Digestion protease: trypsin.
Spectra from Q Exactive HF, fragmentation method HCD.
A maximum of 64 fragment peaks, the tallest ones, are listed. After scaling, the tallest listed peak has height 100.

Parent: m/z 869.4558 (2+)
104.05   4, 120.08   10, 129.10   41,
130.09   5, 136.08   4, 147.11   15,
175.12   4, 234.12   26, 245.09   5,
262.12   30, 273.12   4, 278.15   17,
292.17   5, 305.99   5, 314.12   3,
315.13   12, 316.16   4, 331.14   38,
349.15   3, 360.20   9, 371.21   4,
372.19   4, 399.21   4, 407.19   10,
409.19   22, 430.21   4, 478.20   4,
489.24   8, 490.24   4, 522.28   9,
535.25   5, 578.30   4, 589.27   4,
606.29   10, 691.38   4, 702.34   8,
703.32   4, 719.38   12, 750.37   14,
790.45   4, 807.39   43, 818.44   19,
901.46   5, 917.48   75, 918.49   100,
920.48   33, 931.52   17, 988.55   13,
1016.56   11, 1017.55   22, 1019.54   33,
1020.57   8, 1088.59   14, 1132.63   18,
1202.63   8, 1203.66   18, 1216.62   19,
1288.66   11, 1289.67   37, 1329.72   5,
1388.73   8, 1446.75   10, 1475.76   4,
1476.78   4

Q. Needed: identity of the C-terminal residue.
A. Lysine, i.e. K.

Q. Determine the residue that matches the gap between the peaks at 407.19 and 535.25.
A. The gap equals 128.06 and corresponds to glutamine (Q), which has a residue mass of 128.06.

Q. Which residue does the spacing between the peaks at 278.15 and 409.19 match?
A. Gap 131.04: methionine (M), residue mass 131.04.

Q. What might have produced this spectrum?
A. KYDQAIVIGPMIMMK
Estimated probability: 99%

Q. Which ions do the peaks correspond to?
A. y7 (807.39); y1-H2O (129.10); y9 (1019.54); y8 (920.48); y3 (409.19); b7 (818.44); y11 (1203.66); y10 (1132.63); y2 (278.15); b8 (931.52); y1 (147.11); y6 (750.37); b9 (988.55); b6 (719.38); internal DQA (315.13); b5 (606.29); y13 (1446.75); b3 (407.19); y4 (522.28); b12 (1329.72); b4 (535.25); y1-NH3 (130.09); b2 (292.17); a6 (691.38); a5 (578.30); Imm-M (104.05); internal YDQA (478.20); Imm-Y (136.08); internal IGPM (399.21); b5-NH3 (589.27); a7 (790.45)
Likely co-fragmented peptide: NFSVSNAVPFAIEANR, 2+, precursor 868.44. Ions: y1 (175.12); b2 (262.12); y3 (360.20); y4 (489.24); y8 (917.48); y9 (1016.56); y12 (1288.66)